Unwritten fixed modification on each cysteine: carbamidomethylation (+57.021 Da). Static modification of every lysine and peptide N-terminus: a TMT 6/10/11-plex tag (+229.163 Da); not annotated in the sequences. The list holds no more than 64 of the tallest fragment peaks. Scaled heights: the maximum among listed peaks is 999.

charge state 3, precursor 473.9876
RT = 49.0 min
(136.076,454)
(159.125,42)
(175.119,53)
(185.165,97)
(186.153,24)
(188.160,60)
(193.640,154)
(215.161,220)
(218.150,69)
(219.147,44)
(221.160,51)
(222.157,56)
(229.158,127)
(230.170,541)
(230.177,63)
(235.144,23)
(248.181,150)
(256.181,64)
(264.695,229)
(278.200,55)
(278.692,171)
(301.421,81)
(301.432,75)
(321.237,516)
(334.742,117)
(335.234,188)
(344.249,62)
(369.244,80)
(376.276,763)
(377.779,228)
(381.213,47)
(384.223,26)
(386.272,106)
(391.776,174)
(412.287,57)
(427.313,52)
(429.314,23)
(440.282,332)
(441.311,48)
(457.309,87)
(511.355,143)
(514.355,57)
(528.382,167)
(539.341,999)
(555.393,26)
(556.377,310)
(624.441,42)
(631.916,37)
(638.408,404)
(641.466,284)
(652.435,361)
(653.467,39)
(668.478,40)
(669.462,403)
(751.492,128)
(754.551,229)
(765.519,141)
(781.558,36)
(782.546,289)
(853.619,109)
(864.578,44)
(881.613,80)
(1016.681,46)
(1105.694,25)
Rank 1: RAVILVYK
Match probability: 0.99
Modified residues: only the fixed ones
Error: +2.2 ppm
Cleavages seen: 7 of 7
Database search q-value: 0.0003
From protein: Rho guanine nucleotide exchange factor TIAM2 (Tiam2, Q6ZPF3)
Taxon: Mus musculus
Precursor neutral mass: 1418.941 Da
Order taken from the database: none
Ions assigned:
mz,ion
376.276,y1
539.341,y2
638.408,y3
751.492,y4
864.578,y5
386.272,b1
193.640,b1 2+
457.309,b2
229.158,b2 2+
556.377,b3
278.692,b3 2+
669.462,b4
335.234,b4 2+
782.546,b5
391.776,b5 2+
881.613,b6
441.311,b6 2+
440.282,b2-NH3
652.435,b4-NH3
765.519,b5-NH3
429.314,a2
528.382,a3
641.466,a4
754.551,a5
853.619,a6
136.076,immonium Y
230.170,cleaved tag

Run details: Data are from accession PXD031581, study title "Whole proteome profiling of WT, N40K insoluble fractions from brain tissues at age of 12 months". The material is from Mus musculus. Recorded for this sample: run type: fraction series; material: hippocampus; time: 12 months of age; extract: RIPA-insoluble fraction (8 M urea, 2% SDS); tmt mix: wild type and N40K transgenic; fraction: 34. enzyme=trypsin. Acquisition details: instrument Q Exactive HF, fragmentation HCD.